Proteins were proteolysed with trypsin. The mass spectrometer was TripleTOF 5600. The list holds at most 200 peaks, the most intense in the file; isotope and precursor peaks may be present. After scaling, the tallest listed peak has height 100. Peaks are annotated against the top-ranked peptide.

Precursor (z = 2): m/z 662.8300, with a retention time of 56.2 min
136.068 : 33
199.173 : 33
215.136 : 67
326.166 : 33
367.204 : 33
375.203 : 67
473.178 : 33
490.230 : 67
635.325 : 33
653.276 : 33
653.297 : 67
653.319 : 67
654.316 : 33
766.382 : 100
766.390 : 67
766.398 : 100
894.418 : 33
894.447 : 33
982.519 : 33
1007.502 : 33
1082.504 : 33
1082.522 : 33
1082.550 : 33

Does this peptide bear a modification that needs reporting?
No reportable modification.

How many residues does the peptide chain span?
It has 11 residues.

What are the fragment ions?
y3 +EAR at 375.203, y4 +D at 490.230, y5 +Y at 653.297, y6 +I at 766.382, y7 +Q at 894.447, y9 +TS at 1082.522

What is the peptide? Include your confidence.
ELTSQIYDEAR
Conf.: secure
Could also be: none found

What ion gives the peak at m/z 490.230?
The signal at m/z 490.230 corresponds to y4, namely the last 4 residues (DEAR), charge 1+.

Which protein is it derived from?
RNA helicase (CHLRE_10g427700v5, A0A2K3D9L7), residues 251 to 261.

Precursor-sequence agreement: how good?
The calculated m/z comes out at 662.8226, for an error of +11.2 ppm.